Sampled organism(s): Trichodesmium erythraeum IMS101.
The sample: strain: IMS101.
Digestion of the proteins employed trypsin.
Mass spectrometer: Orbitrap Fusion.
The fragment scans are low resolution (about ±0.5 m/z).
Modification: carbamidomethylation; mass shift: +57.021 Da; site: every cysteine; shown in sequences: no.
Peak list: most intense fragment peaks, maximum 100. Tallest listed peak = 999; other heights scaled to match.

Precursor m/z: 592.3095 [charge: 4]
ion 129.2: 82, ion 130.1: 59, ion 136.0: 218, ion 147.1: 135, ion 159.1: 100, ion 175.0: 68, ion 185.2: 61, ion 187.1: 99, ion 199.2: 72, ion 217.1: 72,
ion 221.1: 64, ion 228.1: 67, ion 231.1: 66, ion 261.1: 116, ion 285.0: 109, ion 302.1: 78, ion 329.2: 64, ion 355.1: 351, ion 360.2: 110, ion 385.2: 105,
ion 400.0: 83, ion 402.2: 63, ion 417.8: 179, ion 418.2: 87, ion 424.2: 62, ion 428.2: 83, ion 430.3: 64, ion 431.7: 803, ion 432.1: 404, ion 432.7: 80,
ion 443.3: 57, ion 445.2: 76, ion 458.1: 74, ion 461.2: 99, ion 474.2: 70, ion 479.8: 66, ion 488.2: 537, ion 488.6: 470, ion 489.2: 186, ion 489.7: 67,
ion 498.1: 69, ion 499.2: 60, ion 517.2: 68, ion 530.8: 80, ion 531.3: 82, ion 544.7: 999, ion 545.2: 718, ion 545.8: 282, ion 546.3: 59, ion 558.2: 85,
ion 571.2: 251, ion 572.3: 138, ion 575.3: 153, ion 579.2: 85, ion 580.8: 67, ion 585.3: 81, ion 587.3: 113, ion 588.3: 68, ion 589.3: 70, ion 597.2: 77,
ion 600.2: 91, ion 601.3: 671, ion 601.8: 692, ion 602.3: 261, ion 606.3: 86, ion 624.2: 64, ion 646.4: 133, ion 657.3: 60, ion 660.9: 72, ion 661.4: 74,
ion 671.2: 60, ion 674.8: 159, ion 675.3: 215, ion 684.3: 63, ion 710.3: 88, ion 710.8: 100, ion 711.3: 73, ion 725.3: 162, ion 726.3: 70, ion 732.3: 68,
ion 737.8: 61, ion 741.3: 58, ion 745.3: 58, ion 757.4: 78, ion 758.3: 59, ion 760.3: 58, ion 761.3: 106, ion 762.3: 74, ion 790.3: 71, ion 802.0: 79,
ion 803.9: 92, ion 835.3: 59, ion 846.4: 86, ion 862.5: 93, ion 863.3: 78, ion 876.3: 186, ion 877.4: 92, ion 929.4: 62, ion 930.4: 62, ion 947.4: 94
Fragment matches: 544.7 b(10)++, 431.7 b(8)++, 601.8 b(11)++, 488.2 b(9)++, 571.2 b(5), 876.3 y(8), 725.3 b(7), 674.8 b(12)++, 575.3 y(5), 147.1 y(1), 646.4 y(6), 261.1 y(2), 360.2 y(3), 761.3 y(7), 461.2 y(4), 947.4 y(9), 862.5 b(8), 803.9 b(15)++, 877.4 y(8) isotope, 710.3 b(13)++, 726.3 b(7) isotope, 930.4 y(9)-NH3, 929.4 y(9)-H2O
ID: RTNAQPGHLLLFAADDANTVNK (confident, 99%)
Formula: C102H164N32O33; Precursor error: -2.1 ppm; Intensity explained: 37%; Backbone bonds with an ion: 16 of 21; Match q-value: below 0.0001; Protein's organism: Trichodesmium erythraeum; Neutral mass: 2365.209 Da; Order not shown by the fragments: R1-Q5, P6-G7